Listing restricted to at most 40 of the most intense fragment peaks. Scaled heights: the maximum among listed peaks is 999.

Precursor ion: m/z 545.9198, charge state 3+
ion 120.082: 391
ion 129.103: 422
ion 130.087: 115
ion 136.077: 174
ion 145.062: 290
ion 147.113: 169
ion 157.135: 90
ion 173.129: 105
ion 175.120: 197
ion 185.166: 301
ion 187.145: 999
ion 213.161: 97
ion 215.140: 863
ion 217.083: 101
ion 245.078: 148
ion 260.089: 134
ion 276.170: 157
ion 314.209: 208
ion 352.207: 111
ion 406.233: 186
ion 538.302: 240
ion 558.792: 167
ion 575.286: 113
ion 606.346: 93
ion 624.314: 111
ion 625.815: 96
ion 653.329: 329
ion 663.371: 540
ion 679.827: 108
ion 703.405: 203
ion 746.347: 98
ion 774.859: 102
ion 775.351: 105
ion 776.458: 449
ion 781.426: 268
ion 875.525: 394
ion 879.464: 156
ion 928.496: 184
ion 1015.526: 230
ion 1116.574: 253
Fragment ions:
mz,ion
120.08,immonium F
136.08,immonium Y
145.06,b(2)
175.12,y(1)
260.09,b(3)
276.17,y(2)
538.30,y(4)
558.79,y(9)^2
624.31,y(10)^2
653.33,y(5)
679.83,y(11)-H2O^2
746.35,y(12)^2
774.86,y(13)^2
781.43,y(6)
928.50,y(7)
1015.53,y(8)
1116.57,y(9)
Proposed peptides:
  SGDEMTSFKDYVTR	0.99
PTMs: none
Monoisotopic mass: 1634.7246 Da
Precursor error: +7.9 ppm
Bonds covered: 12 of 13
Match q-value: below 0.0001

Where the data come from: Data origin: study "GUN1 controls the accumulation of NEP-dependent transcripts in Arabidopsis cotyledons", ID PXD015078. Sample species: Arabidopsis thaliana. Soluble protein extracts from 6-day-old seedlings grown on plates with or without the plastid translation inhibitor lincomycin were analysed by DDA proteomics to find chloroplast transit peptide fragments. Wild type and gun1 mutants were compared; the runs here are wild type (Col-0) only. Sample details: strain: Col-0; genotype: wild type; material: seedlings (cotyledons); treatment: lincomycin; time: 6 days after sowing; extract: soluble protein fraction. Proteins were proteolysed with trypsin. What were the spectra measured on? Q Exactive.